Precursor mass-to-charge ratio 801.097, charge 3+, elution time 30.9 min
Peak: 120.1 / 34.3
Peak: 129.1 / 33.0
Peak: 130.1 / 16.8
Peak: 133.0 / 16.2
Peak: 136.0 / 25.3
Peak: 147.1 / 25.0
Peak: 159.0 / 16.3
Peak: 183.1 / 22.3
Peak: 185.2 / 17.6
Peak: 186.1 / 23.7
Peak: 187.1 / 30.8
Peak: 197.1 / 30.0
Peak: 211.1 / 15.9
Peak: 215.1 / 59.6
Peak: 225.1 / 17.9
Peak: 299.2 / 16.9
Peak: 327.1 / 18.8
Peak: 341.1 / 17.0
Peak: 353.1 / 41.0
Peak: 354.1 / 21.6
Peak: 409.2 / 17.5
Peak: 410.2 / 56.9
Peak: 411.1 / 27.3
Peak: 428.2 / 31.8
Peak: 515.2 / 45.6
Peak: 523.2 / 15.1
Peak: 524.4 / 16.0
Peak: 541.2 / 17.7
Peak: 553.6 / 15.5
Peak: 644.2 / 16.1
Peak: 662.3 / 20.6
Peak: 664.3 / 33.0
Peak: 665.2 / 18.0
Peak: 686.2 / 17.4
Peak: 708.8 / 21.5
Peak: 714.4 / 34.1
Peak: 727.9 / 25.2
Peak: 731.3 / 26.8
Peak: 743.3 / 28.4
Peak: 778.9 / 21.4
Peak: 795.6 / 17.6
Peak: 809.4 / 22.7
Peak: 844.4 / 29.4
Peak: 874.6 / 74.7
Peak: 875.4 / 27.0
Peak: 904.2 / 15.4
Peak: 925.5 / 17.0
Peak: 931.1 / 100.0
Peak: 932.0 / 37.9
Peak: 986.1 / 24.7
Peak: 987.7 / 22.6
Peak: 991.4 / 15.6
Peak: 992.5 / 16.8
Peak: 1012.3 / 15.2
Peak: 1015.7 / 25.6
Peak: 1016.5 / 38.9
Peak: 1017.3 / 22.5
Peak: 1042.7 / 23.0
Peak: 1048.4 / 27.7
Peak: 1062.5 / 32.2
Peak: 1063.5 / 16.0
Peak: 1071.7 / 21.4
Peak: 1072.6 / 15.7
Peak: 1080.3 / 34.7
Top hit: EIQGIIGTYVHQAFISEPSLAK, probability 99%
Mods: none
Molecular formula: C110H173N27O33
Calculated mass: 2400.2689 Da
Matched intensity: 47%
Cleavages seen: 14 of 21
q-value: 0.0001
Source protein: Integrator complex subunit 2 (IntS2, Q9VX31)
Protein positions: 913-934
Precursor neutral mass: 2400.269 Da
What each peak is:
- y1 +K, 147.1
- y5, 515.2
- y6 +E, 644.2
- y7 +S, 731.3
- y8 +I, 844.4
- y9 +F, 991.4
- y10 +A, 1062.5
- y12²⁺ +HQ, 664.3
- y16²⁺, 874.6
- y17²⁺ +I, 931.1
- y18²⁺ +I, 987.7
- y19²⁺ +G, 1016.5
- y20²⁺ +Q, 1080.3
- b4, 428.2
- b5 +I, 541.2
- b18²⁺, 992.5
- y1-H2O, 129.1
- b2-H2O, 225.1
- b3-H2O, 353.1
- b5-H2O, 523.2
- a2, 215.1
- F immonium, 120.1
- Y immonium, 136.0
- y10 iso1, 1063.5

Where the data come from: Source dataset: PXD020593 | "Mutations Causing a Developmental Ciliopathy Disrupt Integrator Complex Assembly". The study's record names Drosophila melanogaster and Homo sapiens. Sample details: strain: S2. Digestion of the proteins employed trypsin. Acquisition instrument: Orbitrap Fusion. Low-resolution MS/MS; allow 0.5 m/z on fragment masses.